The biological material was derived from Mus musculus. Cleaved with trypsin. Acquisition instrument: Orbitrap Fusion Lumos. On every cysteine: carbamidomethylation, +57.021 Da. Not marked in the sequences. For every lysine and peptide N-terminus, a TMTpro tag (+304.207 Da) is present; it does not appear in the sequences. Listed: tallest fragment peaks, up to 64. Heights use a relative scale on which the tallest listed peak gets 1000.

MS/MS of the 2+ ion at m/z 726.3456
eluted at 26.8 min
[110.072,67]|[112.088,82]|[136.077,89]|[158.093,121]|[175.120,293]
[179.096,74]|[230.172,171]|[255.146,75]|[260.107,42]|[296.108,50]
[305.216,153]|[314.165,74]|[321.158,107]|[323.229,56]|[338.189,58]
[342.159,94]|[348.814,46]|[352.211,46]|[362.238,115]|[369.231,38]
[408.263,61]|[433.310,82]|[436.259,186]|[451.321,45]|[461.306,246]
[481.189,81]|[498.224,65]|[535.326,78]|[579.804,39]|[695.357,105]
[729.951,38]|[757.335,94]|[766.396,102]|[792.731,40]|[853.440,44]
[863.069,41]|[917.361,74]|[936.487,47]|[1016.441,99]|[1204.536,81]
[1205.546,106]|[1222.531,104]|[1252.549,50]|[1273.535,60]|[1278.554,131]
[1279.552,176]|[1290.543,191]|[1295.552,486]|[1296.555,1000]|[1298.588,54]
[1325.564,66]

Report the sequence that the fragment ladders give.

The precursor at m/z 726.3456, charge 2+, has a neutral mass of 1450.677 Da.

Stepping through the y ions from the C-terminus, beginning from water plus a proton (19.018):
y1 175.120: +156.102 = R
y2 338.189: +163.069 = Y
y3 498.224: +160.035 = C(+57.02)
y? 757.335: +259.111 = perhaps C(+57.02) + V, or M + Q (order unknown)
y? 917.361: +160.026 = C(+57.02)
y? 1016.441: +99.080 = V
Whole peptide (MH+) minus the last y ion: 435.24 = M with the terminal +304.21

Reading from the N-terminal end, the b series starts at a proton (1.007):
b1 436.259: +435.252 = M with the terminal +304.21
b2 535.326: +99.067 = V
b3 695.357: +160.031 = C(+57.02)
b4 766.396: +71.039 = A
b5 853.440: +87.044 = S

Across the two ladders, b 853.440 to the complement of y 498.224: 101.03 = T

Peptide: MVCASTCYR | calculated mass: 1450.669 Da.

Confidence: 0.99
Labelled peaks:
175.120,y1
338.189,y2
498.224,y3
757.335,y6
917.361,y7
1016.441,y8
436.259,b1
535.326,b2
695.357,b3
766.396,b4
853.440,b5
158.093,y1-NH3
321.158,y2-NH3
481.189,y3-NH3
408.263,a1
112.088,imm(R-NH3)
136.077,imm(Y)
305.216,cleaved tag